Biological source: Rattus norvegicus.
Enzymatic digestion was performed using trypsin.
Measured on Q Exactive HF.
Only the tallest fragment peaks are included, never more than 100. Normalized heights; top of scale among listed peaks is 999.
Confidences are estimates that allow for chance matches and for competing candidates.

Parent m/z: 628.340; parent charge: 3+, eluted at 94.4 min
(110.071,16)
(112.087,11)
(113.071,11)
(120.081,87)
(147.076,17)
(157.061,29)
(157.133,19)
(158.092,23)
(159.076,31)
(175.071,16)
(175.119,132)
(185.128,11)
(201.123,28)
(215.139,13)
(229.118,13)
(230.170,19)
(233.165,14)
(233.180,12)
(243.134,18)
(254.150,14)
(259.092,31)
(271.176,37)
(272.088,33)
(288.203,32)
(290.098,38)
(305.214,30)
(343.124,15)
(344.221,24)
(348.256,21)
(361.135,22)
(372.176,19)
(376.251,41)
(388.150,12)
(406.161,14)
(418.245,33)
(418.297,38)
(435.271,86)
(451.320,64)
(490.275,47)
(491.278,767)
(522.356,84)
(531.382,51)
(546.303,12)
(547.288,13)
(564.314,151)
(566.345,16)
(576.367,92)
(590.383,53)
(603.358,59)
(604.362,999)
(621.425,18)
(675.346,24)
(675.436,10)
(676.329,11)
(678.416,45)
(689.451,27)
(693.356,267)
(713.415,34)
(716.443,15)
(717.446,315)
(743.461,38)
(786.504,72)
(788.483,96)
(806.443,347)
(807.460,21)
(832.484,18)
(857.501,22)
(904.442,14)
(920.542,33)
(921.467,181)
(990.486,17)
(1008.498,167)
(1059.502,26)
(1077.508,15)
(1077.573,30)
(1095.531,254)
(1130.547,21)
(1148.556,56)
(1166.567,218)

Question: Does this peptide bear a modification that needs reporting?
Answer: Yep: a TMTpro tag on the N-terminus.

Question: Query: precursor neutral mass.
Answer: Subtract 1.00728 from the m/z and multiply the result by 3: 1881.998 Da.

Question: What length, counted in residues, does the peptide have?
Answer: The peptide is 14 residues long.

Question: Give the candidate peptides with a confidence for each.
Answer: (tmtpro)-ADIIASSDIEEFLR
Match confidence: 0.99

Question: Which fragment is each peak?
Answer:
ion	m/z
imm. R-NH3	112.087
imm. F	120.081
internal SS-CO	147.076
internal SS-H2O	157.061
internal IA-CO	157.133
y1-NH3	158.092
internal AS	159.076
internal SS	175.071
y1	175.119
internal IA	185.128
internal DI-CO	201.123
internal IE-CO	215.139
internal DI	229.118
internal IE	243.134
internal EE	259.092
y2-NH3	271.176
internal SSD-H2O	272.088
y2	288.203
internal SSD	290.098
whole tag	305.214
a1	348.256
internal ASSD	361.135
internal IEE	372.176
b1	376.251
internal EEF-H2O	388.150
internal EEF	406.161
y3-NH3	418.245
y3	435.271
b2	491.278
y4-H2O	546.303
y4-NH3	547.288
y4	564.314
a3	576.367
b3	604.362
y5-H2O	675.346
y5-NH3	676.329
a4	689.451
y5	693.356
b4	717.446
b5	788.483
y6	806.443
b6-H2O	857.501
y7-NH3	904.442
y7	921.467
y8-H2O	990.486
y8	1008.498
b8	1077.573
y9	1095.531
y10-H2O	1148.556
y10	1166.567

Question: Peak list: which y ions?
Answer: y1, y2, y3, y4, y5, y6, y7, y8, y9 and y10.

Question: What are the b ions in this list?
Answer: b1, b2, b3, b4, b5 and b8.

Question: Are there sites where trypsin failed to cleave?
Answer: None.

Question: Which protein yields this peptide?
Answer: Tyrosine-protein kinase receptor TYRO3 (Tyro3, P55146), residues 544 to 557.